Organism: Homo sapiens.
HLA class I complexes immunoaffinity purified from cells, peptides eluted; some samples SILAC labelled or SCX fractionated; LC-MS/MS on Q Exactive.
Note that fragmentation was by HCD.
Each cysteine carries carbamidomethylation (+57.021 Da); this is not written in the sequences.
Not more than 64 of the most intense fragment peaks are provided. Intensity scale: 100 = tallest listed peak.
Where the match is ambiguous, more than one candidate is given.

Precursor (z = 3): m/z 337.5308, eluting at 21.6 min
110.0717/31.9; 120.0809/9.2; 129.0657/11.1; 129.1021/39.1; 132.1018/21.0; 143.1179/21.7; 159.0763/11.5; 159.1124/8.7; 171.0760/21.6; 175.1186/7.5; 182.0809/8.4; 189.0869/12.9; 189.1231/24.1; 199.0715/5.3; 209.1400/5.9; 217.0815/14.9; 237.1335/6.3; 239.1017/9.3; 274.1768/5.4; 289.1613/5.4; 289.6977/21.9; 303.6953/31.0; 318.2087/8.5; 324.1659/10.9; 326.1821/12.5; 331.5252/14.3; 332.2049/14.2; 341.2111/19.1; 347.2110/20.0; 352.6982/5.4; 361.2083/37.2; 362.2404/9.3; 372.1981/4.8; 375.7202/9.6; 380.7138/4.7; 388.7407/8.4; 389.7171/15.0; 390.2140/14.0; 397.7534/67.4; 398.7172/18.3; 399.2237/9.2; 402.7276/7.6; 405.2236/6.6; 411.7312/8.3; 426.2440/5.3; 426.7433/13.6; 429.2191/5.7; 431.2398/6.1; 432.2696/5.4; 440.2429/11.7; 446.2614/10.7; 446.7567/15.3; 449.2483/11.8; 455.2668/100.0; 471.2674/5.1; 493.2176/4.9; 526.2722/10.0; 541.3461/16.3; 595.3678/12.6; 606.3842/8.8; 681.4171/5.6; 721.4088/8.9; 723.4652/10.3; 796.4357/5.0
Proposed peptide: TDAKRLHGL - 0.99
Modifications: none
Formula: C43H75N15O13
Monoisotopic mass: 1009.5669 Da
Explained intensity: 42%
Backbone bonds with an ion: 7 of 8
Protein: DNA replication licensing factor MCM4 (MCM4, P33991)
Observed mass: 1009.571 Da
Marked peaks:
mz,ion
110.0717,immonium H
132.1018,y1
189.0869,a2
189.1231,y2
199.0715,b2-H2O
217.0815,b2
326.1821,y3
331.5252,precursor-H2O+++
397.7534,y7++
402.7276,b7-H2O++
411.7312,b7++
431.2398,b8-H2O++
440.2429,b8++
446.2614,y8-H2O++
446.7567,y8-NH3++
455.2668,y8++
471.2674,DAKR internal
595.3678,y5
723.4652,y6